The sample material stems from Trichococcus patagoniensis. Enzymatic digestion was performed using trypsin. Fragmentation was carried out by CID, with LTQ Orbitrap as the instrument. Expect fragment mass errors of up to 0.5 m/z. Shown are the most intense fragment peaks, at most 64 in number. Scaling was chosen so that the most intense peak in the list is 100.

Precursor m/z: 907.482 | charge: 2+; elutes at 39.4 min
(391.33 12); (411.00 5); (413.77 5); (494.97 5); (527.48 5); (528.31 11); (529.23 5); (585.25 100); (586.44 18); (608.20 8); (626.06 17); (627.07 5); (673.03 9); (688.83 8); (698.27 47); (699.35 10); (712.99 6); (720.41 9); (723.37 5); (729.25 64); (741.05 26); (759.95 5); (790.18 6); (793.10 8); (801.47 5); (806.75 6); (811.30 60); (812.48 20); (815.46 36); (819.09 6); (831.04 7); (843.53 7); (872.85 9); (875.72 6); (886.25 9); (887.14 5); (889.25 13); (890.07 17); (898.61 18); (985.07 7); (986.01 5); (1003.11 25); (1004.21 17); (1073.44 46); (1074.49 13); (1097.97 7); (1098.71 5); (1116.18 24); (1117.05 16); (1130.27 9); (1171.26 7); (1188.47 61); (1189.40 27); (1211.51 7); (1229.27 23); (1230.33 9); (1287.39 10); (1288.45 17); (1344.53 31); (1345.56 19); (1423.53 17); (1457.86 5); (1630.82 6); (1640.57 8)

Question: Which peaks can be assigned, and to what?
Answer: 391.33 y3, 528.31 y4 or y9-H2O++, 585.25 y5, 586.44 y5 isotope, 608.20 b7-H2O, 626.06 b7, 627.07 b7 isotope, 673.03 y12++, 698.27 y6, 699.35 y6 isotope, 720.41 y13-H2O++, 723.37 b8-H2O, 729.25 y13++, 741.05 b8, 811.30 y7, 812.48 y7 isotope, 815.46 y15++, 886.25 b9-H2O, 887.14 b9-H2O isotope, 898.61 precursor-H2O++, 1073.44 y9, 1074.49 y9 isotope, 1188.47 y10, 1189.40 y10 isotope, 1211.51 b12-H2O, 1287.39 y11, 1344.53 y12, 1345.56 y12 isotope, 1423.53 b14

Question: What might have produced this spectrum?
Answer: ALGDLGVDYVIIGHSER (99%)

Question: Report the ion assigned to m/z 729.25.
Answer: The signal at m/z 729.25 corresponds to y13++, namely the last 13 residues (LGVDYVIIGHSER), charge 2+.

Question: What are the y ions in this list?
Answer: y3, y5, y6, y7, y9, y10, y11, y12, y13 and y15.

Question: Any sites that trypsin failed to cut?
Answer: None were missed.